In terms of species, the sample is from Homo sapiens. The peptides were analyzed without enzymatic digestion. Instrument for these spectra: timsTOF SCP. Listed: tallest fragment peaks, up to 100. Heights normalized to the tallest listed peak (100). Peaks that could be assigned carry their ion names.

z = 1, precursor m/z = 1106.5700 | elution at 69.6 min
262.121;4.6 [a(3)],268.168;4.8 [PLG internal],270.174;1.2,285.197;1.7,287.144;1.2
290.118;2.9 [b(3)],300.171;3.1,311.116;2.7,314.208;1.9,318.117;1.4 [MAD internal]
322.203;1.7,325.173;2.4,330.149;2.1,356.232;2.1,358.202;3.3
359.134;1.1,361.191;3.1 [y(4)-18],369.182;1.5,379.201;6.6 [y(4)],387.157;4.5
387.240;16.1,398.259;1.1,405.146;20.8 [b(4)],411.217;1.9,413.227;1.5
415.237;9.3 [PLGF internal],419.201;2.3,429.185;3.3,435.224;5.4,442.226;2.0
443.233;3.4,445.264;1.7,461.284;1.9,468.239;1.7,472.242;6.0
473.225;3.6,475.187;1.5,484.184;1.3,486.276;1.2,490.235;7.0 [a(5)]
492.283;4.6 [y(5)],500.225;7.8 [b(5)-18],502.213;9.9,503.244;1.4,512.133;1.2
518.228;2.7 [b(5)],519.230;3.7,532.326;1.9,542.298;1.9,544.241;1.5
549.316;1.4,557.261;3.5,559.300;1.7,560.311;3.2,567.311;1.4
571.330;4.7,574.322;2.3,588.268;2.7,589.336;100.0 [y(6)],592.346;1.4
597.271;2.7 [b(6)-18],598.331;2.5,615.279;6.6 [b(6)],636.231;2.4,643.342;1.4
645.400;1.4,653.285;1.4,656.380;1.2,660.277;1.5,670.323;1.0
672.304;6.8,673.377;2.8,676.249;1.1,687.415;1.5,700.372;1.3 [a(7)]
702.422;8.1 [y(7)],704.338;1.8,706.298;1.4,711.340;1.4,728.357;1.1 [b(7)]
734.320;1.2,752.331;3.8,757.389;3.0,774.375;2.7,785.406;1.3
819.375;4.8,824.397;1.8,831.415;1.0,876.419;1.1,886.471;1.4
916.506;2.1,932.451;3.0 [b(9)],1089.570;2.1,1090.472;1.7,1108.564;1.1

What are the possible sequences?
SMADIPLGFGV 0.99

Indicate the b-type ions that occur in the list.
b3, b4, b5, b6, b7 and b9.

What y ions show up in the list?
y4, y5, y6 and y7.